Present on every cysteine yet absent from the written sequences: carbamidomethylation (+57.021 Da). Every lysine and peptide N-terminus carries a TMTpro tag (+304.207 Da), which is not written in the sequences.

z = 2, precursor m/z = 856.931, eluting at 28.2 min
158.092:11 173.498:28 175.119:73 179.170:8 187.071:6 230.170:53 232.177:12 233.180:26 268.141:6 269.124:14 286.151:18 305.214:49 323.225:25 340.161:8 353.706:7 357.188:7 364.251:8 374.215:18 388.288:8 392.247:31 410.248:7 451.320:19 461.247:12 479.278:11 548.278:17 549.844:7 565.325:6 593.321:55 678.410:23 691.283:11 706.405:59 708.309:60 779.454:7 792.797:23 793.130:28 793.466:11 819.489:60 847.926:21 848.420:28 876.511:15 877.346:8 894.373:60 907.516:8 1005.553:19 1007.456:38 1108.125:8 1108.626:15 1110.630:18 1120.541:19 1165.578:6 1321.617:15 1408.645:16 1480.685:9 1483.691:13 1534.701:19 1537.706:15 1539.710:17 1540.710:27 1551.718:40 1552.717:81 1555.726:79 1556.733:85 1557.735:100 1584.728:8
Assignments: y_1+ 175.12 | y_3+ 374.22 | y_4+ 461.25 | y_5+ 548.28 | y_6+ 708.31 | y_8+ 894.37 | y_9+ 1007.46 | y_10+ 1120.54 | y_12+ 1321.62 | b_1+ 392.25 | b_2+ 479.28 | b_3+ 593.32 | b_4+ 706.41 | b_5+ 819.49 | b_6+ 876.51 | b_7+ 1005.55 | b_8+ 1165.58 | y_1-NH3+ 158.09 | y_2-NH3+ 286.15 | y_3-NH3+ 357.19 | y_6-NH3+ 691.28 | y_8-NH3+ 877.35 | a_1+ 364.25 | a_3+ 565.33 | a_4+ 678.41 | precursor-H2O++ 847.93 | precursor-NH3++ 848.42 | internal-GE 187.07 | tag ion 305.21
Best candidate: SSNLLGECSSAQR - high, 99%
PTMs: only the fixed ones
Theoretical neutral mass: 1711.8484 Da
Matched intensity: 47%
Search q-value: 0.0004
From protein: Nuclear pore membrane glycoprotein 210 (Nup210, P11654)
Position in protein: 1585-1597
Taxon: Rattus norvegicus
Residues the ladder does not order: A11-Q12

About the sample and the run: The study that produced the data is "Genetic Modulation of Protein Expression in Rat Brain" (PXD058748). Sample: Rattus norvegicus. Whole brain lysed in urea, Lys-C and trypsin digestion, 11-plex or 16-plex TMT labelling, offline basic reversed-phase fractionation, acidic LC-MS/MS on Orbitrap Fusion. The digest was prepared with trypsin. The instrument was Orbitrap Fusion, and the fragmentation method was HCD.